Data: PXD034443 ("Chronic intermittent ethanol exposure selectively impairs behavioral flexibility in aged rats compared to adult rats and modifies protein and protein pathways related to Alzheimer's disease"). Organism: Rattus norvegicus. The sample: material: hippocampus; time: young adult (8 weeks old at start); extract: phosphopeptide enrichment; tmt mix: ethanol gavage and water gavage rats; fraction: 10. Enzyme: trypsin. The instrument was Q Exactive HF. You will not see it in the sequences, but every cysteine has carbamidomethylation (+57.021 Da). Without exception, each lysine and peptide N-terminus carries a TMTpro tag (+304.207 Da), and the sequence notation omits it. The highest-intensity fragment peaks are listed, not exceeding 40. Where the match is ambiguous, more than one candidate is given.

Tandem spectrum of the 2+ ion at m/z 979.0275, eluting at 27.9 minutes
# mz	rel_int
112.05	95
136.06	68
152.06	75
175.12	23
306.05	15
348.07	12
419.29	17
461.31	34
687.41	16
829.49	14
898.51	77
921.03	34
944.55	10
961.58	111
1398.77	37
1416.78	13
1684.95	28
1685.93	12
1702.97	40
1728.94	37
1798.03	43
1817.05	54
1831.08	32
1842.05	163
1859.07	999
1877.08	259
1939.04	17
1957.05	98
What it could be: {"RPEAAS[Phospho]PQKER": "probable, 90%"}
Modifications: phosphorylation on S6; Chemical formula: C68[13C]14H140N21[15N]4O27P; Matched intensity: 18%; Backbone bonds with an ion: 5 of 10; Protein match: A-kinase anchor protein 5 (Akap5, P24587); Observed mass: 1956.040 Da; Order not fixed by the main ion series: P2-E3, P7-E10
Annotation:
y1	175.12
b1	461.31
b3	687.41
b5	829.49
b6-H3PO4	898.51
y5-NH3	944.55
y5	961.58
y10-H3PO4	1398.77
b10-H3PO4	1684.95
precursor	1957.05